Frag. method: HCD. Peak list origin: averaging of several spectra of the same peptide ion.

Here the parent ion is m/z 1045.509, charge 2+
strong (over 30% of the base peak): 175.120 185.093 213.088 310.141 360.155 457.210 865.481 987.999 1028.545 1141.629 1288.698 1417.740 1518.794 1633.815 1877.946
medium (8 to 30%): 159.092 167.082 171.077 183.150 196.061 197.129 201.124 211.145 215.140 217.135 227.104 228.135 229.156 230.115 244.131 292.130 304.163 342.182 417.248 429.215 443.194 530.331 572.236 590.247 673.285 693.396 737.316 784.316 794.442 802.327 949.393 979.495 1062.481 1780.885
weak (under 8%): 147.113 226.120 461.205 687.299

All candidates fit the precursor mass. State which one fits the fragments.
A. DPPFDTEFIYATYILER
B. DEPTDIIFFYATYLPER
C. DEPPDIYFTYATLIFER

A; DPPFDTEFIYATYILER.

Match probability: 0.99
Labelled peaks: 175.12 y1 | 304.16 y2 | 417.25 y3 | 530.33 y4 | 693.40 y5 | 794.44 y6 | 865.48 y7 | 1028.55 y8 | 1141.63 y9 | 1288.70 y10 | 1417.74 y11 | 1518.79 y12 | 1633.82 y13 | 1780.89 y14 | 1877.95 y15 | 988.00 y16(2+) | 213.09 b2 | 310.14 b3 | 457.21 b4 | 572.24 b5 | 673.29 b6 | 802.33 b7 | 949.39 b8 | 1062.48 b9 | 292.13 b3-18 | 784.32 b7-18 | 185.09 a2 | 429.22 a4 | 342.18 internal-PPF | 360.16 internal-PFD | 461.21 internal-PFDT | 590.25 internal-PFDTE | 687.30 internal-PPFDTE | 737.32 internal-PFDTEF